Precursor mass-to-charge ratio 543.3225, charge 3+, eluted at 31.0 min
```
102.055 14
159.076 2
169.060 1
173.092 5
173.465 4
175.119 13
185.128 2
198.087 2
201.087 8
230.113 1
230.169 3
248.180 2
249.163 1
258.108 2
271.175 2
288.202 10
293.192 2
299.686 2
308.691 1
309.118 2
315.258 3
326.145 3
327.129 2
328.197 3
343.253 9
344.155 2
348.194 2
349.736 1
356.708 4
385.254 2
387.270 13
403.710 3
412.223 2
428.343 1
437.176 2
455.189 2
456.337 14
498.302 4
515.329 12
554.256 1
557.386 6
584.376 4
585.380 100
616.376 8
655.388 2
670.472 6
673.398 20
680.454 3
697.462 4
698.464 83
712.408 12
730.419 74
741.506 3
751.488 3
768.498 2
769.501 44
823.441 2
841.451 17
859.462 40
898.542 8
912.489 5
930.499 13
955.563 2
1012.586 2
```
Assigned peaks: 175.119 y1+ +R, 288.202 y2+ +L, 387.270 y3+ +V, 515.329 y4+ +Q, 616.376 y5+ +T, 308.691 y5++, 673.398 y6+ +G, 730.419 y7+ +G, 859.462 y8+ +E, 930.499 y9+ +A, 343.253 b1+ +[TMT6plex]-L, 456.337 b2+ +L, 585.380 b3+ +E, 698.464 b4+ +L, 769.501 b5+ +A, 898.542 b6+ +E, 955.563 b7+ +G, 1012.586 b8+ +G, 271.175 y2-NH3+, 498.302 y4-NH3+, 299.686 y5-H2O++, 655.388 y6-H2O+, 328.197 y6-H2O++, 712.408 y7-H2O+, 356.708 y7-H2O++, 841.451 y8-H2O+, 912.489 y9-H2O+, 680.454 b4-H2O+, 751.488 b5-H2O+, 315.258 a1+, 428.343 a2+, 557.386 a3+, 670.472 a4+, 741.506 a5+, 159.076 internal-GT, 173.092 internal-AE-CO, 185.128 internal-LA, 201.087 internal-AE, 230.113 internal-TQ, 258.108 internal-AEG, 344.155 internal-GGTQ, 102.055 immonium E, 230.169 tag ion
Best hit: [TMT6plex]-LLELAEGGTQVLR
Probability correct: 99%
Modified residues: a TMT 6/10/11-plex tag on the N-terminus; Theoretical neutral mass: 1626.9508 Da; Error: -3.1 ppm; Share of listed intensity explained: 93%; Cleavages seen: 12 of 12; Protein match: Homoserine kinase (CTHT_0062710, G0SE72)

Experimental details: Sample origin: Thermochaetoides thermophila. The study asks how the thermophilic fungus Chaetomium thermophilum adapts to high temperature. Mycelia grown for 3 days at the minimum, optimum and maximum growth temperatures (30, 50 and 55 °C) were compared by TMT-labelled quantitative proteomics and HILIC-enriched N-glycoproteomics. Sample conditions: strain: CGMCC 3.17990; material: mycelium; medium: CCM medium; time: 3 days growth; temperature: 30, 50 and 55 °C mixed in one TMT set; fraction: 9. enzyme=trypsin. Run on Q Exactive Plus, fragmented with HCD.